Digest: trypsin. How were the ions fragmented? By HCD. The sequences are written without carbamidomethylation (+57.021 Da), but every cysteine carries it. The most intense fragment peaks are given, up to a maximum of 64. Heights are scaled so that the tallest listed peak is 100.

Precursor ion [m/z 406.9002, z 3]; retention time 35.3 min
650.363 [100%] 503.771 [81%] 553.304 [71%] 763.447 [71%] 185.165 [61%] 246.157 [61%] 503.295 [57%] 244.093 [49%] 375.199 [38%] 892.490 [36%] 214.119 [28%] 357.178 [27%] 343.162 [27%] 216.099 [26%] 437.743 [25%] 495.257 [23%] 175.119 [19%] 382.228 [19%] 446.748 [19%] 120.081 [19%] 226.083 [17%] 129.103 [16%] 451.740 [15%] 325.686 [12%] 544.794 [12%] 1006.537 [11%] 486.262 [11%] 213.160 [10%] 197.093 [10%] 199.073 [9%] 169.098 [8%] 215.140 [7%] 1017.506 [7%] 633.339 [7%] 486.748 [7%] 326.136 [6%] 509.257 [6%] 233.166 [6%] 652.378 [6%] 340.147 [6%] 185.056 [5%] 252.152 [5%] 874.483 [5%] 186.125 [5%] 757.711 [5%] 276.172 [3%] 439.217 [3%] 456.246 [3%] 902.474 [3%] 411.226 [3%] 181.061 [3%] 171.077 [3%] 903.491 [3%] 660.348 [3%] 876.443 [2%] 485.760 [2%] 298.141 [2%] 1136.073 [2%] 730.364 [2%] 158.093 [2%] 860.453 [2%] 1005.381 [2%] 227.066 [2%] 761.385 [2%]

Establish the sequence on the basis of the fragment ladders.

The precursor has m/z 406.9002 and charge 3+, which gives a neutral mass of 1217.679 Da.

y ladder, read from the C-terminal end, beginning with water plus a proton (19.018):
y1 175.119: +156.101 = R
y2 246.157: +71.038 = A
y3 375.199: +129.042 = E
y4 503.295: +128.096 = K
y5 650.363: +147.068 = F
y6 763.447: +113.084 = L/I
y7 892.490: +129.043 = E
y8 1006.537: +114.047 = N
Going from the last y ion to the whole peptide (MH+): 212.15 = tentatively L/I + V, order unknown

For the b series, read from the N-terminus and start from a proton (1.007):
b2 213.160: +212.153 = tentatively L/I + V, order unknown
b4 456.246: +243.086 = tentatively D + Q, or E + N, or G + W, order unknown

The steps fix [212.153 Da]NELFKEAR, where a mass stands for residues that they leave open. Read L as L or I.

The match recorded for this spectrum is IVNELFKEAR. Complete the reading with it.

212.153: IV, 212.152 by calculation
Peptide mass: 1217.677 Da (calculated).

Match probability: 99%
Identified fragments: [(120.081, "Imm-F"), (158.093, "y1-NH3"), (175.119, "y1"), (185.165, "a2"), (186.125, "int. VN-CO"), (213.160, "b2"), (214.119, "int. VN"), (216.099, "int. NE-CO"), (226.083, "int. NE-H2O"), (244.093, "int. NE"), (246.157, "y2"), (252.152, "y4 2+"), (276.172, "int. FK"), (325.686, "y5 2+"), (343.162, "int. VNE"), (357.178, "int. NEL"), (375.199, "y3"), (382.228, "y6 2+"), (437.743, "y7-H2O 2+"), (439.217, "b4-NH3"), (446.748, "y7 2+"), (456.246, "b4"), (495.257, "y8-NH3 2+"), (503.295, "y4"), (503.771, "y8 2+"), (544.794, "y9-NH3 2+"), (553.304, "y9 2+"), (633.339, "y5-NH3"), (650.363, "y5"), (763.447, "y6"), (874.483, "y7-H2O"), (892.490, "y7"), (1006.537, "y8")]